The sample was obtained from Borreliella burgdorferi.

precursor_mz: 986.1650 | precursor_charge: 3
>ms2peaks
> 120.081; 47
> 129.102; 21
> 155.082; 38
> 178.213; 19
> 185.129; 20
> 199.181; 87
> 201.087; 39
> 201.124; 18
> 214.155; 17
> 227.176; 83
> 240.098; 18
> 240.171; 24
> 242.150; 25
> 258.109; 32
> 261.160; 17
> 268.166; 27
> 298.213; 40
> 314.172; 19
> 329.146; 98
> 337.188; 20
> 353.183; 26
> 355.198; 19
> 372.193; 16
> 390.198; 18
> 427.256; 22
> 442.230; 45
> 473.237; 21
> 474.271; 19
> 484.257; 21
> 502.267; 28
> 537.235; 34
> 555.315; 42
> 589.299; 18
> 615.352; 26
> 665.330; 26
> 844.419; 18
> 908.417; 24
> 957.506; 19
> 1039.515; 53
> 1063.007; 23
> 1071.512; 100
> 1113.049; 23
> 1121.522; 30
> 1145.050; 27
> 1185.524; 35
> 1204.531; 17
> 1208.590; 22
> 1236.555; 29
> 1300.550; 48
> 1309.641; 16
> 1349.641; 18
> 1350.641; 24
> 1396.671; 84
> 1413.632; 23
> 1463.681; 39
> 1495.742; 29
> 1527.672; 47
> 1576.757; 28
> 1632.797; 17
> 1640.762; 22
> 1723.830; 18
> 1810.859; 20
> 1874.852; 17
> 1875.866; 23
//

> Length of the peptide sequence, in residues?
It has 25 residues.

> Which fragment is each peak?
* 120.081 = F immonium
* 129.102 = y1-18
* 155.082 = PG internal
* 185.129 = LA internal
* 199.181 = a2
* 201.087 = AE internal
* 201.124 = IS internal
* 214.155 = QL-28 internal
* 227.176 = b2
* 240.098 = EQ-18 internal
* 242.150 = QL internal
* 258.109 = EQ internal
* 261.160 = LF internal
* 268.166 = PGI internal
* 298.213 = b3
* 314.172 = LAE internal
* 329.146 = AEQ internal
* 355.198 = PGIS internal
* 372.193 = y3-18
* 390.198 = y3
* 427.256 = b4
* 442.230 = LAEQ internal
* 473.237 = y4-64
* 502.267 = PGISF internal
* 537.235 = y4
* 555.315 = b5
* 615.352 = PGISFL internal
* 665.330 = y5
* 844.419 = y7-64
* 908.417 = y7
* 1063.007 = y18-17(2+)
* 1113.049 = y19-64(2+)
* 1121.522 = y9-64
* 1145.050 = y19(2+)
* 1185.524 = y9
* 1236.555 = y10-64
* 1300.550 = y10
* 1349.641 = y11-64
* 1350.641 = y11-64 M+1
* 1413.632 = y11
* 1463.681 = y12-64
* 1527.672 = y12
* 1576.757 = y13-64
* 1640.762 = y13
* 1723.830 = y14-64
* 1810.859 = y15-64
* 1874.852 = y15
* 1875.866 = y15 M+1

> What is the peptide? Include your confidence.
ILAEQLFPGISFLNLDNYNEKM(+15.99)NEK
Conf.: very strong, 98%